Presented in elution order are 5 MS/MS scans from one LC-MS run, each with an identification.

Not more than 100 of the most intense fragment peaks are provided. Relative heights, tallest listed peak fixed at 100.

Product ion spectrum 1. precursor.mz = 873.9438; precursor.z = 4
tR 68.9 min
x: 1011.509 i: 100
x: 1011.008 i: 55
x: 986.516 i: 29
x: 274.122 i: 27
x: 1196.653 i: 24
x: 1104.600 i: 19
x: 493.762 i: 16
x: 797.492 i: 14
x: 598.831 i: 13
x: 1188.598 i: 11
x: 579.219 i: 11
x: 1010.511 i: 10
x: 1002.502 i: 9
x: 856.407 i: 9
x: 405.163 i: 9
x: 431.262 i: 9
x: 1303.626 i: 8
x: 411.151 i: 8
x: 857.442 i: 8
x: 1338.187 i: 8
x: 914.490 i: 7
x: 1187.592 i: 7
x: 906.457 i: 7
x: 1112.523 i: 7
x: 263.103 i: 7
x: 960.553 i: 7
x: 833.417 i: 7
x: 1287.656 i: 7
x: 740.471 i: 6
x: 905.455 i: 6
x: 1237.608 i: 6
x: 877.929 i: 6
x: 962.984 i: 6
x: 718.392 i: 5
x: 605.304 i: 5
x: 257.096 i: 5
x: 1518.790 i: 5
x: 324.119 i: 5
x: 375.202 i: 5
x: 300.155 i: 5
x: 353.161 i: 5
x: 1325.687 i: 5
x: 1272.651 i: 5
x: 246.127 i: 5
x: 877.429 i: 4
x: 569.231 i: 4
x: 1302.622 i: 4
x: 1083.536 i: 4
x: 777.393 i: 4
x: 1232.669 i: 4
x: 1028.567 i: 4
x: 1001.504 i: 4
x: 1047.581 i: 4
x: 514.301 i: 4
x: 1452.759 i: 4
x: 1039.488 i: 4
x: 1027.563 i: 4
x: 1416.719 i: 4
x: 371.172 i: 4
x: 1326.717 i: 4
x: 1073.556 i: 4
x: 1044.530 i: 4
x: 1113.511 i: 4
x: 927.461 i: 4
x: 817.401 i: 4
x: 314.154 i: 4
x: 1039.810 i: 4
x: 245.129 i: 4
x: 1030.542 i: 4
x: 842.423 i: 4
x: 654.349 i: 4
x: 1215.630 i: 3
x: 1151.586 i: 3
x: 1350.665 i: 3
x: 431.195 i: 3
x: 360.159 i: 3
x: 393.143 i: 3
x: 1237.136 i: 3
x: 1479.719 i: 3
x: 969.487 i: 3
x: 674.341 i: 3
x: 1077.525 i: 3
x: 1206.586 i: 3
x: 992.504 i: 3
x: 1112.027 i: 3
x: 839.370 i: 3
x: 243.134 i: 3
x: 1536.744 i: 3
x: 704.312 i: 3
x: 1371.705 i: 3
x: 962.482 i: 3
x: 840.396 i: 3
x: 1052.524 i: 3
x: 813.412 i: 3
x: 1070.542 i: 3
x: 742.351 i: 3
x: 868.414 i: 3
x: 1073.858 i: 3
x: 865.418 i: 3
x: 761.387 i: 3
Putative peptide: LC[Carbamidomethyl]MLDALTTASERPYSPFIEPLPQEEKVEK with an M+1 precursor (confidence 0.90)
Calculated monoisotopic mass: 3490.7364 Da
Bond coverage: 9 of 29
Order not shown by the fragments: L1-C2, L4-A6, A10-I19, P21-L22, P23-K30
Ion assignments:
y8: 986.516
y8++: 493.762
y10: 1196.653
y10++: 598.831
y11: 1325.687
y21++: 1237.136
y22++: 1287.656
y23++: 1338.187
y28+++: 1073.556
b2: 274.122
b3: 405.163
b6: 704.312
b7: 817.401
y8-NH3: 969.487
y11-H2O++: 654.349
a2: 246.127
internal LDA: 300.155
internal MLD: 360.159
internal MLDA: 431.195

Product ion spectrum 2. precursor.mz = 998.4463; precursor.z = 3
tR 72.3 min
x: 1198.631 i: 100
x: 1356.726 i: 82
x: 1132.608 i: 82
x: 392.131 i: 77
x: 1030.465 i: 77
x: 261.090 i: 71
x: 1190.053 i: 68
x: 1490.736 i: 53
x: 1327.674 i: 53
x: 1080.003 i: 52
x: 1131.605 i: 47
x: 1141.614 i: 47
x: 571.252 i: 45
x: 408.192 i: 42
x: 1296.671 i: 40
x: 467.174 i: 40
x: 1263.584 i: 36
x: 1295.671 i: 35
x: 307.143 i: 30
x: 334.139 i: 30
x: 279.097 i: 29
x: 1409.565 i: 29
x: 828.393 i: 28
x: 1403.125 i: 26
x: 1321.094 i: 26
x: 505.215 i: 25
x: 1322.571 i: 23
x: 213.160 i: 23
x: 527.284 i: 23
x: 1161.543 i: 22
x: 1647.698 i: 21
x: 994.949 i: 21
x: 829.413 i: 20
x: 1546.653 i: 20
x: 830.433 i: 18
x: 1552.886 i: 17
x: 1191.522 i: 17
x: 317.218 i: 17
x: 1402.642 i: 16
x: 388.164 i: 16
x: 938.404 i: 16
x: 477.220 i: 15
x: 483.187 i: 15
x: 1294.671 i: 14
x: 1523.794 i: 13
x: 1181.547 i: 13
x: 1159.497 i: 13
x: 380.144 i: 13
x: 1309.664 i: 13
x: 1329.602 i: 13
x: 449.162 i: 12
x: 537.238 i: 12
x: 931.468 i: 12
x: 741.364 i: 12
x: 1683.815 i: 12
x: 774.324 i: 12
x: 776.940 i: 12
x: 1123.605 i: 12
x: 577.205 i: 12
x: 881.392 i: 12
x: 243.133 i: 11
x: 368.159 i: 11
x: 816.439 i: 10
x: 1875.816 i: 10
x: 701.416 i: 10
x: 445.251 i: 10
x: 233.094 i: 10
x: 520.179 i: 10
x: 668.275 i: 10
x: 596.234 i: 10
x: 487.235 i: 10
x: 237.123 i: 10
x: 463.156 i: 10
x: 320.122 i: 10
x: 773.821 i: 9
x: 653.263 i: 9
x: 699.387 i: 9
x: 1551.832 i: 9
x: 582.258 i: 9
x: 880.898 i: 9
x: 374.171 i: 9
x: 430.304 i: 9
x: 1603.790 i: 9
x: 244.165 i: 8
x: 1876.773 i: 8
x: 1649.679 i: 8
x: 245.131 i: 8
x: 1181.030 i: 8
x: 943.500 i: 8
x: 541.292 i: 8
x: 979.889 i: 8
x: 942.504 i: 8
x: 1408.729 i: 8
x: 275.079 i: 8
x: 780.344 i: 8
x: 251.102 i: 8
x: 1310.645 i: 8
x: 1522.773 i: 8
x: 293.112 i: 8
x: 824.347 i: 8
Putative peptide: STYDFGYVALDITHSYESDSGIYTC[Carbamidomethyl]K with an M+1 precursor (confidence 0.99)
Calculated monoisotopic mass: 2991.3120 Da
Bond coverage: 20 of 25
Order not shown by the fragments: S1-T2, V8-A9, S18-D19, G21-I22, C25-K26
Ion assignments:
y2: 307.143
y3: 408.192
y4: 571.252
y6: 741.364
y7: 828.393
y9: 1030.465
y10: 1159.497
y11: 1322.571
y12: 1409.565
y13: 1546.653
y13++: 773.821
y14: 1647.698
y14++: 824.347
y15++: 880.898
y16: 1875.816
y16++: 938.404
y17++: 994.949
y19++: 1080.003
y20++: 1161.543
y21++: 1190.053
y22++: 1263.584
y23++: 1321.094
y24++: 1402.642
b4: 467.174
y21-H2O++: 1181.030
y21-NH3++: 1181.547
b3-H2O: 334.139
b4-H2O: 449.162
b5-H2O: 596.234
b6-H2O: 653.263
internal DFG: 320.122
internal FGY: 368.159
internal TYD: 380.144
internal HSY: 388.164
internal YDFG: 483.187
y13++ 13C: 774.324
y15++ 13C: 881.392

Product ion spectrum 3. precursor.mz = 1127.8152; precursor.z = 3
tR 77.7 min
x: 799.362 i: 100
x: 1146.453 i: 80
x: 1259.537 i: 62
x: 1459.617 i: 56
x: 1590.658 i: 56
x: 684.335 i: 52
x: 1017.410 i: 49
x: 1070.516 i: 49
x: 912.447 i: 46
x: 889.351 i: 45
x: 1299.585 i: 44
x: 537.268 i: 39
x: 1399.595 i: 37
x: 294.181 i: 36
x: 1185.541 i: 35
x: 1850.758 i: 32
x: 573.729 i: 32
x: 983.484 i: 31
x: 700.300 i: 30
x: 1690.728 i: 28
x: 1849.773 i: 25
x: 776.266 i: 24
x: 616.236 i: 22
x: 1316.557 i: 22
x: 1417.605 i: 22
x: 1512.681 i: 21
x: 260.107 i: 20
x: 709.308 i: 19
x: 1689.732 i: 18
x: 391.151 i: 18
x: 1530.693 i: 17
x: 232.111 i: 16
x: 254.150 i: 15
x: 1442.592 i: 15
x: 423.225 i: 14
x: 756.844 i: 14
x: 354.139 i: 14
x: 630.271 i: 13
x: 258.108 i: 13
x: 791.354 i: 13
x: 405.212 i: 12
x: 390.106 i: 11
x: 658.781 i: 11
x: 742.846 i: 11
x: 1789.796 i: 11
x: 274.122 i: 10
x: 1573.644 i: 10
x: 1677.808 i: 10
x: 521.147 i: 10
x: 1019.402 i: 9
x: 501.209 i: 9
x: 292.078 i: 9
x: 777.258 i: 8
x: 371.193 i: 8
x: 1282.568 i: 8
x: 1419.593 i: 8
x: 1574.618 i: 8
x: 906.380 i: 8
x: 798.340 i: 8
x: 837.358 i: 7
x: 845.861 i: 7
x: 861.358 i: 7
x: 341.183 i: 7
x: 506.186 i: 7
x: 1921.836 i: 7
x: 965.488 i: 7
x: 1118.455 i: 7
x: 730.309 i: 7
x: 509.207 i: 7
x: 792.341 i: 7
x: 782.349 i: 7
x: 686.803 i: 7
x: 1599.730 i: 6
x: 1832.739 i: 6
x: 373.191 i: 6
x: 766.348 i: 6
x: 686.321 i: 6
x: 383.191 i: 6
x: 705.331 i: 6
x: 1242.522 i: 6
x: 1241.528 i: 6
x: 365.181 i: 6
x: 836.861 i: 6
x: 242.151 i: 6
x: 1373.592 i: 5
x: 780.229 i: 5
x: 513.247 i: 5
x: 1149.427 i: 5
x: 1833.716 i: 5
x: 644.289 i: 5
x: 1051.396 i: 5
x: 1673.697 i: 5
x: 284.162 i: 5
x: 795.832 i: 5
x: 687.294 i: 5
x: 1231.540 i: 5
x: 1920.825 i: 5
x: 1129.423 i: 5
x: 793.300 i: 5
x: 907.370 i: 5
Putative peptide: SHEFDC[Carbamidomethyl]LQELGTIC[Carbamidomethyl]VMC[Carbamidomethyl]NDSAIDFNEFK with an M+2 precursor (confidence 0.99)
Calculated monoisotopic mass: 3378.4301 Da
Bond coverage: 24 of 27
Order not shown by the fragments: S1-E3, F27-K28
Ion assignments:
y2: 294.181
y3: 423.225
y4: 537.268
y5: 684.335
y6: 799.362
y7: 912.447
y8: 983.484
y9: 1070.516
y10: 1185.541
y11: 1299.585
y12: 1459.617
y12++: 730.309
y13: 1590.658
y13++: 795.832
y14: 1689.732
b3: 354.139
b4: 501.209
b5: 616.236
b6: 776.266
b7: 889.351
b8: 1017.410
b8++: 509.207
b9: 1146.453
b9++: 573.729
b10: 1259.537
b10++: 630.271
b11: 1316.557
b11++: 658.781
b12: 1417.605
b12++: 709.308
b13: 1530.693
b14: 1690.728
b14++: 845.861
b15: 1789.796
b16: 1920.825
y3-H2O: 405.212
y11-NH3: 1282.568
y12-NH3: 1442.592
y15-NH3: 1832.739
y23-H2O++: 1373.592
b9-NH3: 1129.423
b10-H2O: 1241.528
b12-H2O: 1399.595
b12-H2O++: 700.300
b13-H2O: 1512.681
b13-H2O++: 756.844
b14-NH3: 1673.697
b14-H2O++: 836.861
b14-NH3++: 837.358
a7: 861.358
a9: 1118.455
a10: 1231.540
internal C[Carbamidomethyl]V-CO: 232.111
internal LQ: 242.151
internal QE: 258.108
internal C[Carbamidomethyl]V: 260.107
internal C[Carbamidomethyl]L: 274.122
internal MC[Carbamidomethyl]: 292.078
internal LQE: 371.193
internal IC[Carbamidomethyl]V: 373.191
internal C[Carbamidomethyl]ND: 390.106
internal DFNE: 506.186
internal MC[Carbamidomethyl]ND: 521.147
b10-H2O 13C: 1242.522
b16 13C: 1921.836

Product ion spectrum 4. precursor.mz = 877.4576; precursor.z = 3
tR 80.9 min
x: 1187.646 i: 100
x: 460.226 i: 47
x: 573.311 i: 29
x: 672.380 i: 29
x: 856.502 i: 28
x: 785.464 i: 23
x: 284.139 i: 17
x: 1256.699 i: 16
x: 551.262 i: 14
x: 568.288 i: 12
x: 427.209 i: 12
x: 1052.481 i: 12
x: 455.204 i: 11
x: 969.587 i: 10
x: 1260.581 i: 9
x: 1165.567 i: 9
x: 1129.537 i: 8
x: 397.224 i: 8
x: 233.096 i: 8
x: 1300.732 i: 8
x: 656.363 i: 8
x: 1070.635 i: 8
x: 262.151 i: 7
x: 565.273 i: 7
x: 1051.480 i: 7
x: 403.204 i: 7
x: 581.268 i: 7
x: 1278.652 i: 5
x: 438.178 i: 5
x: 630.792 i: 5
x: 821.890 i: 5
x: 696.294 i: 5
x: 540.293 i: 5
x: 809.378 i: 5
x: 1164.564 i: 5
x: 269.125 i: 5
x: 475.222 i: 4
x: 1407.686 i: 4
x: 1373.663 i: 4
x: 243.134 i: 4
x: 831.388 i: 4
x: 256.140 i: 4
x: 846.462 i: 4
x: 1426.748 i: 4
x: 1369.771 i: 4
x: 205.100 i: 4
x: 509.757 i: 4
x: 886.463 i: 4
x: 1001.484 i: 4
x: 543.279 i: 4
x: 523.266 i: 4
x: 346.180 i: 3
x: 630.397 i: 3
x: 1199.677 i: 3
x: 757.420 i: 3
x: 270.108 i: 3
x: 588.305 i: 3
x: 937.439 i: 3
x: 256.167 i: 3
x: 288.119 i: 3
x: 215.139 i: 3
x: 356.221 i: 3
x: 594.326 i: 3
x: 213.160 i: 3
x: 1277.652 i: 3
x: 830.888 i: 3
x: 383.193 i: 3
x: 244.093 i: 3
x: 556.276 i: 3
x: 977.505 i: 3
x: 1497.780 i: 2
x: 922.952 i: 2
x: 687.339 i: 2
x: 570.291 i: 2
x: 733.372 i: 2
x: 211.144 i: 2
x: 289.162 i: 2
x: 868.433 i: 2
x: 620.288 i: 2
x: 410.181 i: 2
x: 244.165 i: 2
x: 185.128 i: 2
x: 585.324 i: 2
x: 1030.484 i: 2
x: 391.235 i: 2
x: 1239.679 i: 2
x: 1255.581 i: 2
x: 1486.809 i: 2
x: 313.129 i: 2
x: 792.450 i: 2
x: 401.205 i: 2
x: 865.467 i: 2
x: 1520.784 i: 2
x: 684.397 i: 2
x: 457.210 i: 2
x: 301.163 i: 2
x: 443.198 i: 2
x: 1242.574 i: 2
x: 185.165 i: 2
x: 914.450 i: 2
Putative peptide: VADKELTEDQMIGETLALVLGNNR with an M+1 precursor (confidence 0.99)
Calculated monoisotopic mass: 2628.3429 Da
Bond coverage: 16 of 23
Order not shown by the fragments: V1-E5, T7-D9, N23-R24
Ion assignments:
y2: 289.162
y3: 403.204
y4: 460.226
y5: 573.311
y6: 672.380
y7: 785.464
y8: 856.502
y9: 969.587
y10: 1070.635
y11: 1199.677
y12: 1256.699
y13: 1369.771
b5: 543.279
b6: 656.363
b9: 1001.484
b10: 1129.537
b10++: 565.273
b11: 1260.581
b11++: 630.792
b12: 1373.663
b12++: 687.339
b15++: 830.888
b17++: 922.952
y4-NH3: 443.198
y12-NH3: 1239.679
b11-H2O: 1242.574
b15-H2O++: 821.890
internal LA: 185.128
internal LV-CO: 185.165
internal LV: 213.160
internal LT: 215.139
internal EL: 243.134
internal DQ: 244.093
internal GET-H2O: 270.108
internal GET: 288.119
internal IGET: 401.205
b15++ 13C: 831.388

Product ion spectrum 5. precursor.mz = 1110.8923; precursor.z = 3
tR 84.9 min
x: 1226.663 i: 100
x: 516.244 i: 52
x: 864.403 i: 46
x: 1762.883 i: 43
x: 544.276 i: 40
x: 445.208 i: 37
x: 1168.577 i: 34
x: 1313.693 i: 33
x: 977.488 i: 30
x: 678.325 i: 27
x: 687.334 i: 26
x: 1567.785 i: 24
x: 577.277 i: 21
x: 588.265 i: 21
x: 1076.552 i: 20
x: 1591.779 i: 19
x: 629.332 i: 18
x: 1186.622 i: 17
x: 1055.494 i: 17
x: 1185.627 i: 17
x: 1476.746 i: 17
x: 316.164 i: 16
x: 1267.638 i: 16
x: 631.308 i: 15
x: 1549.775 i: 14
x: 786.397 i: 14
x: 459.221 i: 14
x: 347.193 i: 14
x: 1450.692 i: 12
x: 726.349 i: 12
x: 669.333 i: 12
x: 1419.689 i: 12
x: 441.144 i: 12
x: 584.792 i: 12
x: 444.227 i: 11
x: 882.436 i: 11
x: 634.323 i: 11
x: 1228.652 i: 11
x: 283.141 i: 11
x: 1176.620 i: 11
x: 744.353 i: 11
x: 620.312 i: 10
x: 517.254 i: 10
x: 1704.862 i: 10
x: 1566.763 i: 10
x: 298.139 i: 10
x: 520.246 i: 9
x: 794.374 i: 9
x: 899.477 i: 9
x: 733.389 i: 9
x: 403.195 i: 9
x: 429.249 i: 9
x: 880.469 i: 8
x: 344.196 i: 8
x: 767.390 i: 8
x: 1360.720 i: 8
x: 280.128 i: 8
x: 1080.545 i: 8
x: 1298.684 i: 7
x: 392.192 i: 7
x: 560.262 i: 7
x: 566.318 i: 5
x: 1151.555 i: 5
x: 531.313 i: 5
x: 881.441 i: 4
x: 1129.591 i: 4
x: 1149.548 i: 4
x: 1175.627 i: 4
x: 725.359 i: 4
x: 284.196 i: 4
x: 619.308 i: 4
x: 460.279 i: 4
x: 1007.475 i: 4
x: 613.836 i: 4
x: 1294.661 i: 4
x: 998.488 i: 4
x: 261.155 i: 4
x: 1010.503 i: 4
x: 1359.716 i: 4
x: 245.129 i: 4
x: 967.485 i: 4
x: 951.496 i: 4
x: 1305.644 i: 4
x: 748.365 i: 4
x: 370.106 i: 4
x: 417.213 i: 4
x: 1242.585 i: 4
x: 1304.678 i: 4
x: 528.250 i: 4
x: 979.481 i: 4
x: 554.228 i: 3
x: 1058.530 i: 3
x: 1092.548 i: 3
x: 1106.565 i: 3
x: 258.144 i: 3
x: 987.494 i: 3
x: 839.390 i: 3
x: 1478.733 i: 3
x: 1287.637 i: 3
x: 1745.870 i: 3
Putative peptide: IAVC[Carbamidomethyl]PQGGNTGLVGGSVPVFDEVVLWTGQMNK with an M+1 precursor (confidence 0.99)
Calculated monoisotopic mass: 3328.6584 Da
Bond coverage: 20 of 31
Order not shown by the fragments: I1-V3, P5-Q6, G8-G11, G14-V17, P18-V19, N31-K32
Ion assignments:
y2: 261.155
y3: 392.192
y4: 520.246
y5: 577.277
y6: 678.325
y7: 864.403
y8: 977.488
y9: 1076.552
y10: 1175.627
y11: 1304.678
y12: 1419.689
y13: 1566.763
y15: 1762.883
b3: 284.196
b4: 444.227
b6: 669.333
b7: 726.349
b11: 1055.494
b12: 1168.577
b13: 1267.638
b17: 1567.785
y9-H2O: 1058.530
y11-NH3: 1287.637
y21-NH3++: 1129.591
b12-NH3: 1151.555
b16-H2O: 1450.692
b17-H2O: 1549.775
internal PQG: 283.141
internal PVF: 344.196
internal PVFD: 459.221
internal PVFDE: 588.265
internal PVFDEV: 687.334

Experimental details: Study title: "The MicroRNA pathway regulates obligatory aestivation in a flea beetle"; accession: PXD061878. The specimen is from Psylliodes chrysocephalus. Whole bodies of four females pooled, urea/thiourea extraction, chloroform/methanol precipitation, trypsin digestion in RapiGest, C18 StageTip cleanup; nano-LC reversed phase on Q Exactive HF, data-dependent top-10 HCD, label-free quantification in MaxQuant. The sample: material: whole body, adult females (pool of 4). The digesting enzyme was trypsin. MS/MS fragmentation: HCD.